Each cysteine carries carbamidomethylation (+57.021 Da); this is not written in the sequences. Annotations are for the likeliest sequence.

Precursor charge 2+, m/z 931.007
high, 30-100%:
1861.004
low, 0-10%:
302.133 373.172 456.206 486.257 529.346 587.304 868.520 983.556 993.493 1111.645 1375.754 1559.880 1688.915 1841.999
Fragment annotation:
ion	m/z
y5+	529.346
y8+	868.520
y9+	983.556
y10+	1111.645
y12+	1375.754
y14+	1559.880
y15+	1688.915
b3+	302.133
b4+	373.172
b5+	486.257
b6+	587.304
b9+	993.493
prec+	1861.004
Peptide call: TAEALTYKDPIEVAALR
Posterior probability: 99%
Mods: none
Calculated monoisotopic mass: 1859.9993 Da
Backbone bonds with an ion: 9 of 16
Protein's organism: Caulobacter vibrioides
Observed mass: 1859.999 Da
Residues the ladder does not order: T1-A2, P10-E12, V13-R17

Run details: Species: Caulobacter vibrioides NA1000. Sample conditions: strain: NA1000; material: whole cells. The protease used was trypsin. Which instrument? timsTOF Pro.